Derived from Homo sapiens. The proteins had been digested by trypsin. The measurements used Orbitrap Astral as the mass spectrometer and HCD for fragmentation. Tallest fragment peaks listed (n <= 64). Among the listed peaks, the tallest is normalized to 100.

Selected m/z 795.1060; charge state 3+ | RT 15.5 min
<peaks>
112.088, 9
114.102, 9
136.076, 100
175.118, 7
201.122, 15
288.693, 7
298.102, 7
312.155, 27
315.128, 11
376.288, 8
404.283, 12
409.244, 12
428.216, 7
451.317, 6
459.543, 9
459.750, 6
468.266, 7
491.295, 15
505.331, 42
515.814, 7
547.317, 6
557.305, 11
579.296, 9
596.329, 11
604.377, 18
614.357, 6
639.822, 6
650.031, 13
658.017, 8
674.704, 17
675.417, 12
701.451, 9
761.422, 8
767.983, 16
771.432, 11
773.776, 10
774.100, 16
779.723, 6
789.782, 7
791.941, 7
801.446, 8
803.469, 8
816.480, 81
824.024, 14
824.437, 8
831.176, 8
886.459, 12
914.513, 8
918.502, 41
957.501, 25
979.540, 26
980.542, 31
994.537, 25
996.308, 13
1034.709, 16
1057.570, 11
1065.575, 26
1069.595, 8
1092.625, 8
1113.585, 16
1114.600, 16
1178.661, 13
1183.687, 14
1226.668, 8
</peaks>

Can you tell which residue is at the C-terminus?
R = arginine.

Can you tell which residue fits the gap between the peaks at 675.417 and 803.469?
Gap of 128.052 observed, consistent with residue mass 128.059 for glutamine (Q).

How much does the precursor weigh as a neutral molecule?
Subtract 1.00728 from the m/z and multiply the result by 3: 2382.296 Da.

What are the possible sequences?
[TMTpro]-WIAQDLSSLAGLLDQHGVR (secure)

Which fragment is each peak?
112.088 imm(R-NH3) | 175.118 y1 | 315.128 internal AQD | 428.216 internal IAQD | 468.266 y4 | 491.295 b1 | 579.296 y5-NH3 | 596.329 y5 | 604.377 b2 | 675.417 b3 | 803.469 b4 | 824.437 y7 | 918.502 b5 | 994.537 y9 | 1065.575 y10 | 1178.661 y11

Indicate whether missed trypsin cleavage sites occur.
No missed cleavages.

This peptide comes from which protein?
Prostamide/prostaglandin F synthase (PRXL2B, Q8TBF2), residues 49 to 67.